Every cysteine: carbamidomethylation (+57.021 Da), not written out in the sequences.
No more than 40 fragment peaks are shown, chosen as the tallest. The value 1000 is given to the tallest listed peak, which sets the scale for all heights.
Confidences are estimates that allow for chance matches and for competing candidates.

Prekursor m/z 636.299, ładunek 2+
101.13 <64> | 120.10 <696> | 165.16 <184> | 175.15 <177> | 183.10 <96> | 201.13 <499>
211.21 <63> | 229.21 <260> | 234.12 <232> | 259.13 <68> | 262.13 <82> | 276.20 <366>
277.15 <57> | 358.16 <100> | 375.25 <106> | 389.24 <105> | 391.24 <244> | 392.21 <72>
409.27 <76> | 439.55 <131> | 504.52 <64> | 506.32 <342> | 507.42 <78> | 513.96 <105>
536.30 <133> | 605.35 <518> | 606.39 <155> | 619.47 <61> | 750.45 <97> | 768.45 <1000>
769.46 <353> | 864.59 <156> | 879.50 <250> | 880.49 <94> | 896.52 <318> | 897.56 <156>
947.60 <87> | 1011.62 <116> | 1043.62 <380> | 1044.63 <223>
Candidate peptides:
  EVFQYVDTDR - 98%
Formula: C56H82N14O20 | Bond coverage: 7 of 9 | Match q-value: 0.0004 | Source protein: Calmodulin (CAM1, A0A125YXA6) | Protein positions: 114-123 | Organism: Toxoplasma gondii | Order taken from the database: E1-V2, T8-D9
Peak identities:
y1 175.15
y3 391.24
y4 506.32
y5 605.35
y6 768.45
y7 896.52
y8 1043.62
b2 229.21
b4 504.52
y6-H2O 750.45
y7-NH3 879.50
b2-H2O 211.21
b3-H2O 358.16
a2 201.13
imm. F 120.10
y3 isotope 392.21
y4 isotope 507.42
y5 isotope 606.39
y6 isotope 769.46
y7-NH3 isotope 880.49
y7 isotope 897.56
y8 isotope 1044.63

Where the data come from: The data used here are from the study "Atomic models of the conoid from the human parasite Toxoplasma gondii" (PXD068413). The analysed material came from Toxoplasma gondii. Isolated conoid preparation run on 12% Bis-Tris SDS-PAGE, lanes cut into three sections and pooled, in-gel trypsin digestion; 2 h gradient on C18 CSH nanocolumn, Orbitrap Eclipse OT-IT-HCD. The peptides result from digestion with trypsin. Instrument of acquisition: Orbitrap Eclipse. Fragments were measured at unit resolution, so match them within 0.5 m/z.